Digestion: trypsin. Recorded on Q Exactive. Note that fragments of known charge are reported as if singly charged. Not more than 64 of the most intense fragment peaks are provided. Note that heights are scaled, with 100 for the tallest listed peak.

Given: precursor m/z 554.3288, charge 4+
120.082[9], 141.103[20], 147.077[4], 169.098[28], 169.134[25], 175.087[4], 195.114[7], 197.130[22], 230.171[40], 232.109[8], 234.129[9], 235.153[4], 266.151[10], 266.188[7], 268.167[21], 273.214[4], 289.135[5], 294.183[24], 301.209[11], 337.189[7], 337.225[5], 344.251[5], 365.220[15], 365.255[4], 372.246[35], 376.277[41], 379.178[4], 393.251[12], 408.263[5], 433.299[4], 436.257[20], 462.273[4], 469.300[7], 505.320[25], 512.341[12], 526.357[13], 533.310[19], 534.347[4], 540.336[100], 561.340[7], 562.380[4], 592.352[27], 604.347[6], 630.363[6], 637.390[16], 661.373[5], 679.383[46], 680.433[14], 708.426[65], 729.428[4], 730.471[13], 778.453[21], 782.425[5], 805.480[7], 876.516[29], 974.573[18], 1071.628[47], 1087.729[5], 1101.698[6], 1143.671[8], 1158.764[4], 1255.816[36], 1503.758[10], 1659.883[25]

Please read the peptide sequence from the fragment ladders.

Taking the precursor at m/z 554.3288 with its charge of 4+, we get a neutral mass of 2213.286 Da.

y series, C-terminal residue first, counted from water plus a proton (19.018):
y1 376.277: +357.259 = K(+229.16)
y2 505.320: +129.043 = E
y3 592.352: +87.032 = S
y4 679.383: +87.031 = S
y5 778.453: +99.070 = V
y7 974.573: +196.120 = a gap (could be P + V, in either order)
y8 1071.628: +97.055 = P
Final y -> MH+: 1142.67 = a gap, left open

Reading the b ions from the N-terminus, with a proton (1.007) as the start:
b1 301.209: +300.202 = A with the terminal +229.16
b2 372.246: +71.037 = A
b3 469.300: +97.054 = P
b4 540.336: +71.036 = A
b5 637.390: +97.054 = P
b6 708.426: +71.036 = A
b7 805.480: +97.054 = P
b8 876.516: +71.036 = A
b 1143.671: +267.155 = a gap, left open

Together the steps give [TMT6plex]-AAPAPAPA[267.155]P[196.120]VSSEK[TMT6plex], with each open stretch written as its mass.

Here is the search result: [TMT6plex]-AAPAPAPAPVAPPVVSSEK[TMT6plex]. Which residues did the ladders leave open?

The gap of 267.155 is PVA, calculated 267.158.
The gap of 196.120 is PV, calculated 196.121.
The peptide's calculated mass is 2213.283 Da.

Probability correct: 0.99
Labelled peaks:
| m/z | ion |
|---|---|
| 141.103 | int. AP-CO |
| 169.098 | int. AP |
| 169.134 | int. PV-CO |
| 195.114 | int. PP |
| 197.130 | int. PV |
| 230.171 | whole tag |
| 266.151 | int. PAP |
| 268.167 | int. APV |
| 273.214 | a1 |
| 294.183 | int. PPV |
| 301.209 | b1 |
| 337.189 | int. APAP |
| 344.251 | a2 |
| 365.220 | int. PAPV |
| 372.246 | b2 |
| 376.277 | y1 |
| 393.251 | int. PPVV |
| 436.257 | int. PAPVA |
| 462.273 | int. PVAPP |
| 469.300 | b3 |
| 505.320 | y2 |
| 512.341 | a4 |
| 533.310 | int. PAPAPV |
| 540.336 | b4 |
| 561.340 | int. PVAPPV |
| 592.352 | y3 |
| 637.390 | b5 |
| 661.373 | y4-H2O |
| 679.383 | y4 |
| 680.433 | a6 |
| 708.426 | b6 |
| 778.453 | y5 |
| 805.480 | b7 |
| 876.516 | b8 |
| 974.573 | y7 |
| 1071.628 | y8 |
| 1143.671 | b11 |